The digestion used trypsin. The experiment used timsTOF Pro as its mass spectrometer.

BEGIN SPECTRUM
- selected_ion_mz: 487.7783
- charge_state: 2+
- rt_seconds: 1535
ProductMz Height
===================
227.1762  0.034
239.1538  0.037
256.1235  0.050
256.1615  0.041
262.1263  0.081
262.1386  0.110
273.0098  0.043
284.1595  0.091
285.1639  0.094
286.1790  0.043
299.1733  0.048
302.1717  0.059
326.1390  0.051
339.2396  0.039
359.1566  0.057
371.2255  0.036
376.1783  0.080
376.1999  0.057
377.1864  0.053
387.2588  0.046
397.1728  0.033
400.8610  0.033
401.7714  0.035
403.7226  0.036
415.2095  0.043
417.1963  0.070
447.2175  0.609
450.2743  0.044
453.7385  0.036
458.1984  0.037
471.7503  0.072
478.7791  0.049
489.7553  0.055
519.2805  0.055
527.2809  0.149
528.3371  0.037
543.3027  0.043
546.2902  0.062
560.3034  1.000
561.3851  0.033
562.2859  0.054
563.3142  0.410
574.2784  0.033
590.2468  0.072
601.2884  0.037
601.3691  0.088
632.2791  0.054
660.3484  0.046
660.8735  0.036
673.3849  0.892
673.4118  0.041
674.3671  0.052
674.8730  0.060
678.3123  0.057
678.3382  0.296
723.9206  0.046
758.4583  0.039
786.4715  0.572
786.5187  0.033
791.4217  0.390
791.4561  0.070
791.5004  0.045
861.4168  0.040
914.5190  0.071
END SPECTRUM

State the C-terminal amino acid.
Residue: lysine (K).

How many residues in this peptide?
The peptide has 9 residues.

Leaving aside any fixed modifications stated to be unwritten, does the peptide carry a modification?
No reportable modification.

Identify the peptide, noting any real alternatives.
1. STLILANDK, 0.99

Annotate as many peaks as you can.
y5+ at 560.3034, y6+ at 673.3849, y4+ at 447.2175, y7+ at 786.4715, y2+ at 262.1386, b3-H2O+ at 284.1595, y3+ at 376.1783, b3+ at 302.1717, y3-NH3+ at 359.1566, prec-H2O++ at 478.7791, b5+ at 528.3371, int. LI at 227.1762

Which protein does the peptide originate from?
Exported protein (CCNA_01521, A0A0H3C6U0), residues 212 to 220.

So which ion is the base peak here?
The peak at m/z 560.3034 belongs to y5+, i.e. the last 5 residues (LANDK), charge 1+.

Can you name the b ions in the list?
b3 and b5.

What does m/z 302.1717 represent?
The peak at m/z 302.1717 is the ion b3+, which here means the first 3 residues (STL), charge 1+.